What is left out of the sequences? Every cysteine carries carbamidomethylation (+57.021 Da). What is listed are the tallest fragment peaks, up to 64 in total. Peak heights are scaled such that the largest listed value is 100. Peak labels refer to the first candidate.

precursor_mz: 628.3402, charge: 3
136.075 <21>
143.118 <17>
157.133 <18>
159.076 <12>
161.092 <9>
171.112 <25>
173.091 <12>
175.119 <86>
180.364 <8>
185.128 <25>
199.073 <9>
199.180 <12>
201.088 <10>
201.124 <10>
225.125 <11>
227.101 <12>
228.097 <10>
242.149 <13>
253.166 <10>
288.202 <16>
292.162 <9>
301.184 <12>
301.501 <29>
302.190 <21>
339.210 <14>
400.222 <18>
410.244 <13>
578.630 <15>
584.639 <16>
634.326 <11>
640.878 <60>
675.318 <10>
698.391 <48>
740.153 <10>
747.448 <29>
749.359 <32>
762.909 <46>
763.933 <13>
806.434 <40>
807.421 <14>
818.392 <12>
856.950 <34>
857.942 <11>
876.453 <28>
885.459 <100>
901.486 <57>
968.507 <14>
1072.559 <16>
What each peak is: y(1) 175.119; y(6) 747.448; y(10)²⁺ 640.878; y(11)²⁺ 698.391; y(12)²⁺ 762.909; y(13)²⁺ 806.434; y(14)²⁺ 856.950; y(15)²⁺ 885.459; b(2) 171.112; y(15)-H2O²⁺ 876.453; a(2) 143.118; int LA-CO 157.133; int GT 159.076; int LA 185.128; int YK 292.162; imm Y 136.075
Sequence: IGTSEDTYIRPLAYKR
Assignment confidence: 0.99
Modified residues: none | Calculated mass: 1881.9949 Da | Bond coverage: 8 of 15 | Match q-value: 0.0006 | Neutral mass: 1881.999 Da | Residues the ladder does not order: T7-R10, P11-K15

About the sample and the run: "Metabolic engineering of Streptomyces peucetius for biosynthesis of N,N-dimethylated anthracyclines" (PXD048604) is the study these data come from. Origin (species): Streptomyces peucetius subsp. caesius. Proteolysis was carried out with trypsin. Fragmentation was carried out by HCD, with Q Exactive HF as the instrument.